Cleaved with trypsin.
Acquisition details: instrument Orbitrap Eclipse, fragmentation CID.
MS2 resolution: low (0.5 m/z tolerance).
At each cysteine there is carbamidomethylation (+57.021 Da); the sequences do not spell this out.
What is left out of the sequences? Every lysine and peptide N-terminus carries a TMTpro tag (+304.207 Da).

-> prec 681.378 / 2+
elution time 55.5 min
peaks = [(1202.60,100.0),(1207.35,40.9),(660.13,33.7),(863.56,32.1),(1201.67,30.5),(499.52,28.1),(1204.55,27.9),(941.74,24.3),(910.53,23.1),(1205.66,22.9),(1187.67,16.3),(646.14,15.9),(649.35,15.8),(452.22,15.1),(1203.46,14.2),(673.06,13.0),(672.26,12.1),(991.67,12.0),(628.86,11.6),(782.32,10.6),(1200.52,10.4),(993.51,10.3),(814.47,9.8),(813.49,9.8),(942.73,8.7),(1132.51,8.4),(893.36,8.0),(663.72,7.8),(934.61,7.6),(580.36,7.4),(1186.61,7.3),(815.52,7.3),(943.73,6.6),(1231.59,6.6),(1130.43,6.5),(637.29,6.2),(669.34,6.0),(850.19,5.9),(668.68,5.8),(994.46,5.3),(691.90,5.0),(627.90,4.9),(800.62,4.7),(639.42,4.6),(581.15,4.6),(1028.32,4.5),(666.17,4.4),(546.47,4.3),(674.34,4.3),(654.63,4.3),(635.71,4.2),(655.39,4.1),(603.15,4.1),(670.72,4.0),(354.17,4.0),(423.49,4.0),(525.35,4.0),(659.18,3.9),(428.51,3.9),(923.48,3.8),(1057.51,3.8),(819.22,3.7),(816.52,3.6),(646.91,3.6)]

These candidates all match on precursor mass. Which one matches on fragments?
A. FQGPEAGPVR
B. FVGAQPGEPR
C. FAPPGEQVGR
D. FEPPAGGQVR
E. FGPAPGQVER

FQGPEAGPVR, candidate A.

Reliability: 99%
Annotation: 428.51 = y4, 499.52 = y5, 782.32 = y8, 910.53 = y9, 452.22 = b1, 580.36 = b2, 637.29 = b3, 863.56 = b5, 934.61 = b6, 991.67 = b7, 1187.67 = b9, 672.26 = parent-H2O(2+)